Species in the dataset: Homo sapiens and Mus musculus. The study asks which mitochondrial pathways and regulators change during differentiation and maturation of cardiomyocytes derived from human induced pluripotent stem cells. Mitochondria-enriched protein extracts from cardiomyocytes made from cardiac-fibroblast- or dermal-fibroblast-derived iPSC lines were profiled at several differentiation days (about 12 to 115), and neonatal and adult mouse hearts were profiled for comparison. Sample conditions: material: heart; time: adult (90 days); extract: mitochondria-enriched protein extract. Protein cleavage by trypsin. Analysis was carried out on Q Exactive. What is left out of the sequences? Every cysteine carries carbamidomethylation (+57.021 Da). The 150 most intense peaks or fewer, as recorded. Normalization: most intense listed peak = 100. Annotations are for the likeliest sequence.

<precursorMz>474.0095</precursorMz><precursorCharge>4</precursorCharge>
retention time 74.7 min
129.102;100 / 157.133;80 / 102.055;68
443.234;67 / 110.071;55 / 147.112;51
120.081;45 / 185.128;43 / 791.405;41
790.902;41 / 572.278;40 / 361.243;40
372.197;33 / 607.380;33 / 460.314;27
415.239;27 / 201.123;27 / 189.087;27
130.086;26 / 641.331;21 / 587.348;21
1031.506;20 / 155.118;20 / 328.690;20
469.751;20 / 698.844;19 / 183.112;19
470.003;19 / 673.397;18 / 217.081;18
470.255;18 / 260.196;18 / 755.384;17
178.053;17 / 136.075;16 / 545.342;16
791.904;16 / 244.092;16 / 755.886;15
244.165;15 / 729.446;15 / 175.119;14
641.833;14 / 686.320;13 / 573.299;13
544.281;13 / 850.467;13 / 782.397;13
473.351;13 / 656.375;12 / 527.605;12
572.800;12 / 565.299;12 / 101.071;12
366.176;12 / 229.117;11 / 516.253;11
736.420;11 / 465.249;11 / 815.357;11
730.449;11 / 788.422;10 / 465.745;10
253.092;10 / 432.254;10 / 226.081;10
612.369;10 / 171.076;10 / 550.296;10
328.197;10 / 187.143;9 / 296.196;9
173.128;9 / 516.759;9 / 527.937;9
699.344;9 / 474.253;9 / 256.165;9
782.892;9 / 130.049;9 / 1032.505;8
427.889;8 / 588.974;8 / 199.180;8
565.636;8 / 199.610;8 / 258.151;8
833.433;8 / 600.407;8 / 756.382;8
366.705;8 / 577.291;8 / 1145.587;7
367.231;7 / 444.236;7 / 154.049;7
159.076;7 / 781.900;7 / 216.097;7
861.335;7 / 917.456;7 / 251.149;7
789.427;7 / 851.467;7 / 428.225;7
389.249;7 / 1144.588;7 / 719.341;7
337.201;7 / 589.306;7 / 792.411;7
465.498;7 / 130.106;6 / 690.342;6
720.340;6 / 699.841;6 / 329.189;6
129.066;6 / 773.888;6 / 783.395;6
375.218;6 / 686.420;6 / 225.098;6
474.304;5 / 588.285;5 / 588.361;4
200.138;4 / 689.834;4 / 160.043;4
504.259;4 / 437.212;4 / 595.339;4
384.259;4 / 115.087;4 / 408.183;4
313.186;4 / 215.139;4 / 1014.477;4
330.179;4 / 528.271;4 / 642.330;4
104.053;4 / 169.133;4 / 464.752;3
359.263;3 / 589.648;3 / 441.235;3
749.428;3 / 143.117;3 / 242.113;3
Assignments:
m/z 101.071: imm Q
m/z 102.055: imm E
m/z 110.071: imm H
m/z 129.102: y1-H2O
m/z 130.086: y1-NH3
m/z 130.106: y1-H2O isotope
m/z 147.112: y1
m/z 183.112: b2-NH3
m/z 200.138: b2
m/z 256.165: ALA internal
m/z 296.196: b3-NH3
m/z 328.197: y5-H2O²⁺
m/z 328.690: y5-NH3²⁺
m/z 329.189: y5-NH3²⁺ isotope
m/z 337.201: y5²⁺
m/z 366.176: IDH internal
m/z 366.705: b7-NH3²⁺
m/z 367.231: b4-NH3
m/z 375.218: b7²⁺
m/z 384.259: b4
m/z 427.889: y10³⁺
m/z 428.225: y10³⁺ isotope
m/z 432.254: y3
m/z 437.212: AIDH internal
m/z 469.751: parent-NH3⁴⁺
m/z 470.003: parent-NH3⁴⁺ isotope
m/z 470.255: parent-NH3⁴⁺ 2nd isotope
m/z 516.253: y8²⁺
m/z 516.759: y8²⁺ isotope
m/z 527.605: y13³⁺
m/z 527.937: y13³⁺ isotope
m/z 528.271: y13³⁺ 2nd isotope
m/z 545.342: y4
m/z 565.299: y14³⁺
m/z 565.636: y14³⁺ isotope
m/z 572.800: y9²⁺
m/z 573.299: y9²⁺ isotope
m/z 588.974: y15³⁺
m/z 589.306: y15³⁺ isotope
m/z 595.339: b6-NH3
m/z 612.369: b6
m/z 641.331: y10²⁺
m/z 641.833: y10²⁺ isotope
m/z 642.330: y10²⁺ 2nd isotope
m/z 656.375: y5-NH3
m/z 673.397: y5
m/z 689.834: y11-H2O²⁺
m/z 698.844: y11²⁺
m/z 699.344: y11²⁺ isotope
m/z 699.841: y11²⁺ 2nd isotope
m/z 749.428: b7
m/z 755.384: y12²⁺
m/z 755.886: y12²⁺ isotope
m/z 756.382: y12²⁺ 2nd isotope
m/z 781.900: y13-H2O²⁺
m/z 782.397: y13-NH3²⁺
m/z 782.892: y13-NH3²⁺ isotope
m/z 783.395: y13-NH3²⁺ 2nd isotope
m/z 788.422: y6
m/z 789.427: y6 isotope
m/z 790.902: y13²⁺
m/z 791.405: y13²⁺ isotope
m/z 791.904: y13²⁺ 2nd isotope
m/z 792.411: y13²⁺ 3rd isotope
m/z 917.456: y7
m/z 1014.477: y8-NH3
m/z 1031.506: y8
m/z 1032.505: y8 isotope
m/z 1144.588: y9
m/z 1145.587: y9 isotope
Assignment: KALAIDHLNEDQLREK
Chance of being right: 99%
Lower-ranked matches: none
Mods: none
Elemental formula: C81H137N25O27
Calculated monoisotopic mass: 1892.0116 Da
Error: -1.4 ppm
Bond coverage: 14 of 15
From protein: Troponin T, cardiac muscle (Tnnt2, P50752)
Species: Mus musculus